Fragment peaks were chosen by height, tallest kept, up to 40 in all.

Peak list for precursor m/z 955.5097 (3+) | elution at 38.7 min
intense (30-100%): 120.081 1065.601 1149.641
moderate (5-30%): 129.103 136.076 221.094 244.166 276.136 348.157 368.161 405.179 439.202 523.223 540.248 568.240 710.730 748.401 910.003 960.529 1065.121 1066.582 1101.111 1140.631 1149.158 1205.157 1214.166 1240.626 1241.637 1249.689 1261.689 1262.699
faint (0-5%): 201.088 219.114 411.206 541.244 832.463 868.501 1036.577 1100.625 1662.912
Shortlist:
* YGFAEPAPLTGVGTNKPGIFVAGAFSAPK, probability 90%
Chemical formula: C135H202N32O37
Calculated mass: 2863.4909 Da
Intensity explained: 45%
Bond coverage: 8 of 28
Source protein: Heterodisulfide reductase subunit A (SAMN02745219_00967, A0A1M6DM15)
Position in protein: 369-397
Order not fixed by the main ion series: Y1-G2, A7-K16, P17-V21, A22-A27, P28-K29
Peak labels: y2 +PK = 244.166, y8 = 748.401, y13 = 1261.689, y23++ = 1100.625, y24++ +P = 1149.158, b2 +YG = 221.094, b3 +F = 368.161, b4 +A = 439.202, b5 +E = 568.240, y1-H2O = 129.103, y24-NH3++ = 1140.631, y25-NH3++ = 1205.157, a4 = 411.206, a5 = 540.248, internal GFA = 276.136, internal FAE = 348.157, internal GFAE = 405.179, F immonium = 120.081, Y immonium = 136.076, y13 iso1 = 1262.699

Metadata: The sample derives from Desulfofundulus sp. TPOSR. The sample: strain: TPOSR (DSM 110707); genome: GCF_011393055.1; material: cells; treatment: lactate (20 mM) as electron donor; time: mid-exponential phase. Digestion was done with trypsin. Instrument: Orbitrap Exploris 480 (fragmentation by HCD).